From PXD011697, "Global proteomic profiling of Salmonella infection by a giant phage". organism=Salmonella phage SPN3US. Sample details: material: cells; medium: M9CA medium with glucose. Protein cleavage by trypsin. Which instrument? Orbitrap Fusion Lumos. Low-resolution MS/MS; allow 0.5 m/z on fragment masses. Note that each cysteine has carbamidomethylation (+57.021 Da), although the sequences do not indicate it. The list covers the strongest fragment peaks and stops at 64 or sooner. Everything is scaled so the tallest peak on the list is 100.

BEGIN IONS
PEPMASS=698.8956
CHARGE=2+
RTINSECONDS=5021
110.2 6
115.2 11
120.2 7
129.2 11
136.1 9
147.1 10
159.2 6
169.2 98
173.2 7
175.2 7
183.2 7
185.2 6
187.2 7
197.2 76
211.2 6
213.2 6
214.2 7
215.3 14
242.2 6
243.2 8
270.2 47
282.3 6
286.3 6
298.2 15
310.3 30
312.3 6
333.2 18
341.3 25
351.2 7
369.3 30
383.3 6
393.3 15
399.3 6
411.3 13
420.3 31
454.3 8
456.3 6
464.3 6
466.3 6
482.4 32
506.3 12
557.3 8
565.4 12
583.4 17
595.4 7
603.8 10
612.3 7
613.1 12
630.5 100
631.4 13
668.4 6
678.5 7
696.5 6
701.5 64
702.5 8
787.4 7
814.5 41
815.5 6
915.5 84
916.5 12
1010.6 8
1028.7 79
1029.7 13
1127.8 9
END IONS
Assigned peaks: 129.2 is y1-H2O+; 147.1 is y1+; 159.2 is Imm-W; 173.2 is b2+; 242.2 is a3+; 270.2 is b3+; 333.2 is y2+; 341.3 is a4+; 351.2 is b4-H2O+; 369.3 is b4+; 420.3 is y3+; 454.3 is a5+; 464.3 is b5-H2O+; 482.4 is b5+; 565.4 is b6-H2O+; 583.4 is b6+; 612.3 is y5-H2O+; 613.1 is y11++; 630.5 is y5+; 631.4 is y5+ 13C; 668.4 is a7+; 678.5 is b7-H2O+; 696.5 is b7+; 701.5 is y6+; 702.5 is y6+ 13C; 814.5 is y7+; 815.5 is y7+ 13C; 915.5 is y8+; 916.5 is y8+ 13C; 1010.6 is y9-H2O+; 1028.7 is y9+; 1029.7 is y9+ 13C; 1127.8 is y10+
Sequence: GDPVLTLAPLSWK
Assignment confidence: firm
Mods: none | Formula: C66H105N15O18 | Calculated mass: 1395.7762 Da | Mass error: +0.3 ppm | Matched intensity: 63% | Cleavages seen: 10 of 12 | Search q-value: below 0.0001 | Neutral mass: 1395.777 Da